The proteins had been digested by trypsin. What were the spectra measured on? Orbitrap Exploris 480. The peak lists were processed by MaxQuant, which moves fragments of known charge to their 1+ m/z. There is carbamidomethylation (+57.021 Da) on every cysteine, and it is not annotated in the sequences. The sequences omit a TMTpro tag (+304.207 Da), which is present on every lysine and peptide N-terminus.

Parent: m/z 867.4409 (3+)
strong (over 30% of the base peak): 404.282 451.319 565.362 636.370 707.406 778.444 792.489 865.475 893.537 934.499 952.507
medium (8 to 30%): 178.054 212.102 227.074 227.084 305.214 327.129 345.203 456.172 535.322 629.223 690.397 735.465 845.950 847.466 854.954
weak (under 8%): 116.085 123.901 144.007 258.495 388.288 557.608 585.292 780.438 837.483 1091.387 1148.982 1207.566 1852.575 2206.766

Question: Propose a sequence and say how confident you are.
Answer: {"VMTAASSPNDEGDQTGGINK": 0.99}

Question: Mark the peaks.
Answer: 451.319 = y1, 565.362 = y2, 735.465 = y4, 792.489 = y5, 893.537 = y6, 404.282 = b1, 535.322 = b2, 636.370 = b3, 707.406 = b4, 778.444 = b5, 865.475 = b6, 952.507 = b7, 847.466 = b6-H2O, 934.499 = b7-H2O, 837.483 = a6, 212.102 = int(PN), 327.129 = int(PND), 456.172 = int(PNDE), 305.214 = cleaved tag